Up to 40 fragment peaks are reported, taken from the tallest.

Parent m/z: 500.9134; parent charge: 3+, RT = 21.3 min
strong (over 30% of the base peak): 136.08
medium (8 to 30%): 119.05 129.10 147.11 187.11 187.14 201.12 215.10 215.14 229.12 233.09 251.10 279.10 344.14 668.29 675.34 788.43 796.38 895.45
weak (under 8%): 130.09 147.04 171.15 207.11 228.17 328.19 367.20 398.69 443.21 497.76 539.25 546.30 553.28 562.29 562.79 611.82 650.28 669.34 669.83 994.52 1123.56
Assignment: YDVEVVKEGDGYK, 99%
Chemical formula: C67H101N15O24
Calculated monoisotopic mass: 1499.7144 Da
Precursor mass error: +2.6 ppm
Backbone bonds with an ion: 10 of 12
Species: Acetivibrio thermocellus
Neutral mass: 1499.718 Da
Fragment ions:
y1-H2O	129.10
y1-NH3	130.09
immonium Y	136.08
y1	147.11
internal DV-CO	187.11
internal VE-CO	201.12
internal DV	215.10
internal VK	228.17
internal VE	229.12
a2	251.10
b2	279.10
internal VEV	328.19
internal DVE	344.14
y3	367.20
y7++	398.69
internal DVEV	443.21
y9++	497.76
y5	539.25
y10-H2O++	553.28
y10++	562.29
y10++ 13C	562.79
y11++	611.82
y6-H2O	650.28
y6	668.29
y12++	669.34
y7	796.38
y8	895.45
y9	994.52
y10	1123.56

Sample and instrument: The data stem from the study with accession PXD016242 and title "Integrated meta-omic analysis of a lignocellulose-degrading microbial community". Cells separated from substrate by centrifugation, bead-beating lysis, SDS-PAGE with each lane cut into 16 slices, in-gel trypsin digestion, C18 desalting; nanoLC-MS/MS on Q Exactive, 90 min gradient, data-dependent top-10, label-free quantification. Recorded for this sample: organism: SEM1b microbial consortium (Ruminiclostridium thermocellum, Coprothermobacter proteolyticus, Methanothermobacter thermautotrophicus and others); material: cells from culture; medium: spruce cellulose medium; time: 23 h. Peptides were produced with trypsin as the protease. Instrument = Q Exactive; fragmentation = HCD.